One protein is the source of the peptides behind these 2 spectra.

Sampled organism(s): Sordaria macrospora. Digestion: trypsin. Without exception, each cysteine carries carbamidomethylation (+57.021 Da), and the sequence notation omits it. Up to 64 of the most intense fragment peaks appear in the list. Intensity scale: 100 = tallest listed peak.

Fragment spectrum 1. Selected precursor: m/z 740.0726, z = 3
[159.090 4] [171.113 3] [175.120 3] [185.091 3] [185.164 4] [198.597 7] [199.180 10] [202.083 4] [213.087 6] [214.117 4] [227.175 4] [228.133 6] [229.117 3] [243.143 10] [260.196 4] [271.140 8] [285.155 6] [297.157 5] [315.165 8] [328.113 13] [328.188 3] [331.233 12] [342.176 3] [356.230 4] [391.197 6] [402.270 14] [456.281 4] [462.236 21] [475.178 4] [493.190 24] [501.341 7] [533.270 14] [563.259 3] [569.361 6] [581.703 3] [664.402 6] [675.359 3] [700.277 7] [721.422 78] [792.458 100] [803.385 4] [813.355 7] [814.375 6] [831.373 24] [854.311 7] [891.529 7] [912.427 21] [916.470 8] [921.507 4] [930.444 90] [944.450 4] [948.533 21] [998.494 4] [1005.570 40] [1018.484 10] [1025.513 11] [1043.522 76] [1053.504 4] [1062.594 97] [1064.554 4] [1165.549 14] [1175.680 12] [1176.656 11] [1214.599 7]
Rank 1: ESEEKDLVIIGGGVAGYVAAIK
Confidence: very high
Ion assignments:
- int(IG), 171.113
- int(II-CO), 199.180
- int(GGV), 214.117
- int(II), 227.175
- int(IGG), 228.133
- int(DL), 229.117
- y2+, 260.196
- int(GGGV), 271.140
- int(IGGG), 285.155
- b3-H2O+, 328.113
- int(DLV), 328.188
- y3+, 331.233
- int(VAGY), 391.197
- y4+, 402.270
- int(KDLV), 456.281
- y5+, 501.341
- y6+, 664.402
- b6-H2O+, 700.277
- y7+, 721.422
- y8+, 792.458
- b7-H2O+, 813.355
- b7+, 831.373
- y9+, 891.529
- b8-H2O+, 912.427
- b8+, 930.444
- y11+, 1005.570
- b9-H2O+, 1025.513
- b9+, 1043.522
- y12+, 1062.594
- y13+, 1175.680

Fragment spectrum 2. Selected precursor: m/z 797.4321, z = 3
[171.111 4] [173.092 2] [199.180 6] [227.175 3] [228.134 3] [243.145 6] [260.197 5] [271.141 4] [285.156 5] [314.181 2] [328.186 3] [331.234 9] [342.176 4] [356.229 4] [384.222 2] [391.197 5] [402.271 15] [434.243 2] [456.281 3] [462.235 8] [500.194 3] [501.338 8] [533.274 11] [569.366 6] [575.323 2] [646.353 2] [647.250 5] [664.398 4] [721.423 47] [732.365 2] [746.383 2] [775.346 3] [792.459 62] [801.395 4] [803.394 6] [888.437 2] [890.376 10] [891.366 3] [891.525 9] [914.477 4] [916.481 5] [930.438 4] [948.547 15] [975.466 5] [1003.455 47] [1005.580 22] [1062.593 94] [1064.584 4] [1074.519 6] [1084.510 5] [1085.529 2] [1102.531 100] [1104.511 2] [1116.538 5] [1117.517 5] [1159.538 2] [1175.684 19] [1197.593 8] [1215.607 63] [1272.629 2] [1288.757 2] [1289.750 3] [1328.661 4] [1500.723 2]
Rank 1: ATESEEKDLVIIGGGVAGYVAAIK
Confidence: very high
Ion assignments:
- int(IG), 171.111
- b2+, 173.092
- int(II-CO), 199.180
- int(II), 227.175
- int(IGG), 228.134
- y2+, 260.197
- int(GGGV), 271.141
- int(IGGG), 285.156
- int(DLV), 328.186
- y3+, 331.234
- int(VAGY), 391.197
- y4+, 402.271
- int(KDLV), 456.281
- b5-H2O+, 500.194
- y5+, 501.338
- b6+, 647.250
- y6+, 664.398
- y7+, 721.423
- b7+, 775.346
- y8+, 792.459
- b8+, 890.376
- y9+, 891.525
- y10+, 948.547
- a9+, 975.466
- b9+, 1003.455
- y11+, 1005.580
- y12+, 1062.593
- b10-H2O+, 1084.510
- b10+, 1102.531
- y13+, 1175.684
- b11-H2O+, 1197.593
- b11+, 1215.607
- y14+, 1288.757
- y14+ iso1, 1289.750

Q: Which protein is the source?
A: Dihydrolipoyl dehydrogenase (SMACR_08297, A0A8S8ZJB7).

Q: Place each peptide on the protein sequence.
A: ATESEEKDLVIIGGGVAGYVAAIK (34-57), ESEEKDLVIIGGGVAGYVAAIK (36-57).

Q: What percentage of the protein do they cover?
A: In residues: 24 of 504, or 5%.